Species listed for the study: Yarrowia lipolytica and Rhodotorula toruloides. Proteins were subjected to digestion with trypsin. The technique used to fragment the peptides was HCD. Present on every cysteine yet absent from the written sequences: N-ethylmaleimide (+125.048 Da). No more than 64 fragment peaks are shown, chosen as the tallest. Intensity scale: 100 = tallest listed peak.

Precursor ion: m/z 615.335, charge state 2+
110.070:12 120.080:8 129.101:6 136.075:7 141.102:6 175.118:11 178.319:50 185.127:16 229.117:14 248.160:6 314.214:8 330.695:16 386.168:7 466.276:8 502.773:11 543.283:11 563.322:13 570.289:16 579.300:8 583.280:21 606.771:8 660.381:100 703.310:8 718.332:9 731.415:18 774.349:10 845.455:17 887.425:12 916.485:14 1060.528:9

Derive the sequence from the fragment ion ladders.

Precursor at m/z 615.335 and 2+, hence neutral mass 1228.655 Da.

y ions in order from the C-terminus, measured from water plus a proton (19.018):
y1 175.118: +156.100 = R
y(n) 466.276: +291.158 = a gap that fits K + Y (order open)
y(n) 563.322: +97.046 = P
y(n) 660.381: +97.059 = P
y(n) 731.415: +71.034 = A
y(n) 845.455: +114.040 = N
y(n) 916.485: +71.030 = A
Mass difference, last y ion to MH+: 313.18 = a gap (residues unknown)

b ions in order from the N-terminus, measured from a proton (1.007):
b2 185.127: +184.120 = a gap that fits A + L/I (order open)
b(n) 570.289: +385.162 = a gap (residues unknown)

Given the precursor mass, the b ion at 185.127 and the y ion at 916.485 break bonds that are 129.06 apart: E

Sequence with mass gaps: [gap 184.120]EANAPP[gap 291.158]R.

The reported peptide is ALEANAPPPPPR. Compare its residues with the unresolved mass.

184.120: AL, 184.121 by calculation
291.158: PPP, 291.158 by calculation
Total: 1228.656 Da calculated, 1228.655 Da from the precursor.

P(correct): 99%
Peaks accounted for: 175.118: y1 | 185.127: b2 | 330.695: y6++ | 466.276: y4 | 563.322: y5 | 570.289: b6 | 660.381: y6 | 731.415: y7 | 845.455: y8 | 916.485: y9